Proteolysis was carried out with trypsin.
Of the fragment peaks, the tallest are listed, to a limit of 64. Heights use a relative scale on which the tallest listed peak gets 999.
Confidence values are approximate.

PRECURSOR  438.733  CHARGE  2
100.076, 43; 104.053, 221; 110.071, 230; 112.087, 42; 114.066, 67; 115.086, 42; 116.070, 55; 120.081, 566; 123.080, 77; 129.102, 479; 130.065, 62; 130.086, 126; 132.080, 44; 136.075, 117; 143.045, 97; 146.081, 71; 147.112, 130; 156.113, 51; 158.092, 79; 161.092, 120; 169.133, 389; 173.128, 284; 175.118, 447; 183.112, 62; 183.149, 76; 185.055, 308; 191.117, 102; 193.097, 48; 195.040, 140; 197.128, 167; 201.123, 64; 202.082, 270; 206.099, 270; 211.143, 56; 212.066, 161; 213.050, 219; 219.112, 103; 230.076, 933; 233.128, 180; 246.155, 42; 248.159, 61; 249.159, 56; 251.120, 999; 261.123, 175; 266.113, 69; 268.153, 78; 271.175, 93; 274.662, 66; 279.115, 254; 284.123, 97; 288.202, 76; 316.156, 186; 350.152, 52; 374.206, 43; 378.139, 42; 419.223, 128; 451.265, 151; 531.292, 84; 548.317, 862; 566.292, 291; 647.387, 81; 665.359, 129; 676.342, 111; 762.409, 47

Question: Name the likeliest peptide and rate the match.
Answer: DNVPYLR
Match probability: 99%

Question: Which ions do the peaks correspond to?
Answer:
| m/z | ion |
|---|---|
| 175.118 | y1+ |
| 288.202 | y2+ |
| 451.265 | y3+ |
| 548.317 | y4+ |
| 274.662 | y4++ |
| 647.387 | y5+ |
| 230.076 | b2+ |
| 158.092 | y1-NH3+ |
| 271.175 | y2-NH3+ |
| 531.292 | y4-NH3+ |
| 212.066 | b2-H2O+ |
| 213.050 | b2-NH3+ |
| 202.082 | a2+ |
| 374.206 | internal PYL |
| 112.087 | imm. R-NH3 |
| 136.075 | imm. Y |

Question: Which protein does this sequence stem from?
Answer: Low-density lipoprotein receptor-related protein 2 (Lrp2, P98158), residues 2000 to 2006; the same sequence is also encoded elsewhere (other genes: 1).